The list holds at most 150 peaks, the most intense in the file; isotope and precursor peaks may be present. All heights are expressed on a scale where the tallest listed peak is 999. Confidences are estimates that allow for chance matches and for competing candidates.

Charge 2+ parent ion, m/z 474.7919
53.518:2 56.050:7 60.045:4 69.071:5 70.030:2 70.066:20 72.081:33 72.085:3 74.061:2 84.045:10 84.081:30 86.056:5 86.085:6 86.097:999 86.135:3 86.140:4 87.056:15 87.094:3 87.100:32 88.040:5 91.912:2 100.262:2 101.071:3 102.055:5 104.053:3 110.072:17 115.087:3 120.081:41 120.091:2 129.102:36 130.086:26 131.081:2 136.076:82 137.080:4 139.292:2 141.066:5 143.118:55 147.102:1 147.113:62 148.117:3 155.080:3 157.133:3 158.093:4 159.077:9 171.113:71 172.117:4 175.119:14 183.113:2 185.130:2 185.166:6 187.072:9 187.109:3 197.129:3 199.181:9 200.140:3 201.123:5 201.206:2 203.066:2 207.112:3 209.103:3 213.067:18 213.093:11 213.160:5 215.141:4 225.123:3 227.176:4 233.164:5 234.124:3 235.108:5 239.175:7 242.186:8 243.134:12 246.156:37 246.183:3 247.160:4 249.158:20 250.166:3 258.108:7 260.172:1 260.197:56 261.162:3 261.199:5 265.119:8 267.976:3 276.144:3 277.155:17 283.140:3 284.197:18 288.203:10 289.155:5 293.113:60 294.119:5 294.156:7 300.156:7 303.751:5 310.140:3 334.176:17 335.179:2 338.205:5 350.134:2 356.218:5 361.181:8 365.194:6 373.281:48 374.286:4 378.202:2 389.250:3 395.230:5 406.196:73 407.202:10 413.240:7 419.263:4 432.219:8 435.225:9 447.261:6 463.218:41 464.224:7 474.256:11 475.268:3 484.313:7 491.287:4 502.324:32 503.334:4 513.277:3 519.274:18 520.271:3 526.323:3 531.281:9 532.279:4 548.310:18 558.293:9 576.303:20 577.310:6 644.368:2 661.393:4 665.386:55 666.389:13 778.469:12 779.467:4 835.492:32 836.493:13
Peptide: LGLYELLK [firm]
PTMs: none | Chemical formula: C46H77N9O12 | Theoretical neutral mass: 947.5692 Da | Matched intensity: 78% | Bonds covered: 7 of 7 | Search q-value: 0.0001 | Order not fixed by the main ion series: none
Fragment annotation: 147.113 y1; 260.197 y2; 373.281 y3; 502.324 y4; 665.386 y5; 778.469 y6; 835.492 y7; 171.113 b2; 284.197 b3; 447.261 b4; 576.303 b5; 129.102 y1-H2O; 130.086 y1-NH3; 242.186 y2-H2O; 484.313 y4-H2O; 558.293 b5-H2O; 143.118 a2; 419.263 a4; 548.310 a5; 199.181 int(LL-CO); 215.141 int(EL-CO); 225.123 int(EL-H2O); 227.176 int(LL); 243.134 int(EL); 249.158 int(LY-CO); 265.119 int(YE-CO); 277.155 int(LY); 293.113 int(YE); 334.176 int(GLY); 338.205 int(ELL-H2O); 356.218 int(ELL); 406.196 int(LYE); 463.218 int(GLYE); 84.045 imm E-H2O; 84.081 imm K-NH3; 86.097 imm L/I; 102.055 imm E; 136.076 imm Y; 137.080 imm Y 13C; 148.117 y1 13C; 172.117 b2 13C; 261.199 y2 13C; 294.119 int(YE) 13C; 335.179 int(GLY) 13C; 374.286 y3 13C; 407.202 int(LYE) 13C; 464.224 int(GLYE) 13C; 577.310 b5 13C; 666.389 y5 13C; 779.467 y6 13C; 836.493 y7 13C

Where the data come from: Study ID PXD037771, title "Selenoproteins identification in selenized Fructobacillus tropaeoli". The sample was sourced from Fructobacillus tropaeoli. Peptides were produced with trypsin as the protease. Note that the data were acquired on Q Exactive HF with HCD fragmentation.